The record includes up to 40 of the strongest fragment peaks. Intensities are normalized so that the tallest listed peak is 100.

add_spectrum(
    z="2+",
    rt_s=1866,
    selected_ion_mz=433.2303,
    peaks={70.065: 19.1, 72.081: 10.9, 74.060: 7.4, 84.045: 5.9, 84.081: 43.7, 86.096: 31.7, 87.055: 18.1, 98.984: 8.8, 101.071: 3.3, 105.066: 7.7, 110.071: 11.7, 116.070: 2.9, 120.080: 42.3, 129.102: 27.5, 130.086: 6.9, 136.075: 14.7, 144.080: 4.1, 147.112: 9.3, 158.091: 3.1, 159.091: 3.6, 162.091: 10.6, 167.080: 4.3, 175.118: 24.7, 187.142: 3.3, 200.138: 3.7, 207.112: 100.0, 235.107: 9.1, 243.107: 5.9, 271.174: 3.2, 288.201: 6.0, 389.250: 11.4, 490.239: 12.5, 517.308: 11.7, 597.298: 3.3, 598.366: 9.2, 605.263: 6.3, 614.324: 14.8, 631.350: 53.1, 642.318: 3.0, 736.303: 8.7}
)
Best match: SFNQTLR
ID confidence: very high, 99%
Elemental formula: C37H60N12O12; Calculated mass: 864.4454 Da; Mass error: +0.8 ppm; Bonds covered: 5 of 6; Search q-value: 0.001; Order not shown by the fragments: S1-F2
Labelled peaks: {"y1": 175.118, "y2": 288.201, "y3": 389.250, "y4": 517.308, "y5": 631.350, "b2": 235.107, "y1-NH3": 158.091, "y2-NH3": 271.174, "y5-NH3": 614.324, "a2": 207.112, "internal NQ": 243.107, "imm T": 74.060, "imm Q-NH3": 84.045, "imm L/I": 86.096, "imm N": 87.055, "imm Q": 101.071, "imm F": 120.080}

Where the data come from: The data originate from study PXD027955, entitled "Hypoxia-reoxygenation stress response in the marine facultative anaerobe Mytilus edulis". Sample species: Mytilus edulis. Proteolytic enzyme: trypsin. MS instrument: Q Exactive.